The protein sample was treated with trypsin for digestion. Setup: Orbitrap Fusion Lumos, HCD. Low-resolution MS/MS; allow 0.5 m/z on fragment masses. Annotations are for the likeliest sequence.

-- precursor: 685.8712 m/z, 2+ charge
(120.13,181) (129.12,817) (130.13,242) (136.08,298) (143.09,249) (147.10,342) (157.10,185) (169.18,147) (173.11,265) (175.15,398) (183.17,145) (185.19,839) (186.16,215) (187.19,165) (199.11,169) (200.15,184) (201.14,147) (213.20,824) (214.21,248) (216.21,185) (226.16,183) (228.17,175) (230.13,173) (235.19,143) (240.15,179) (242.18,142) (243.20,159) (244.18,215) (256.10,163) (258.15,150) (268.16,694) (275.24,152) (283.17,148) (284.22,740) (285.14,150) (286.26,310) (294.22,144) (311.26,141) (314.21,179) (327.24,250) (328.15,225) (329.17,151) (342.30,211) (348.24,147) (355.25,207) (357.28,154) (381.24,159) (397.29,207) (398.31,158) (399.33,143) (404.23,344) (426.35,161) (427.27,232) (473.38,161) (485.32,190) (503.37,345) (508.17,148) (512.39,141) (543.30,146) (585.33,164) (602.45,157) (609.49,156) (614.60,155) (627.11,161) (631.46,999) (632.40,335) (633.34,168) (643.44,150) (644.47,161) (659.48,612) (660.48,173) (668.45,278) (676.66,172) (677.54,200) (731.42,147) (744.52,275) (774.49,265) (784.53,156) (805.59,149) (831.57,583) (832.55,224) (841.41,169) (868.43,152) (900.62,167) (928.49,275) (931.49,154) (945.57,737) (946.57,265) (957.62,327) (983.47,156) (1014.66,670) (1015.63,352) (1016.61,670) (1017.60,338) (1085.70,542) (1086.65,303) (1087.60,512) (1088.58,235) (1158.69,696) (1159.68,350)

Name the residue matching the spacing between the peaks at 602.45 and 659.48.
Subtraction gives 57.03, which matches the residue mass of glycine (G) (57.02).

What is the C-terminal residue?
The residue is arginine (R).

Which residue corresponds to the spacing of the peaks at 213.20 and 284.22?
Spacing 71.02 -> alanine (A), residue mass 71.04.

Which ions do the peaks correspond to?
175.15 (y1), 404.23 (y3), 503.37 (y4), 602.45 (y5), 659.48 (y6), 774.49 (y7), 831.57 (y8), 945.57 (y9), 473.38 (y9(2+)), 1016.61 (y10), 1087.60 (y11), 1158.69 (y12), 213.20 (b2), 284.22 (b3), 355.25 (b4), 426.35 (b5), 868.43 (b10), 485.32 (y4-H2O), 928.49 (y9-NH3), 185.19 (a2), 327.24 (a4), 512.39 (a6), 660.48 (y6 isotope), 832.55 (y8 isotope), 946.57 (y9 isotope), 1017.60 (y10 isotope), 1088.58 (y11 isotope), 1159.68 (y12 isotope)

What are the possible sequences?
VLAAANGDGVVTQR
Estimated probability: 0.99

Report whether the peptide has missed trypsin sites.
None were missed.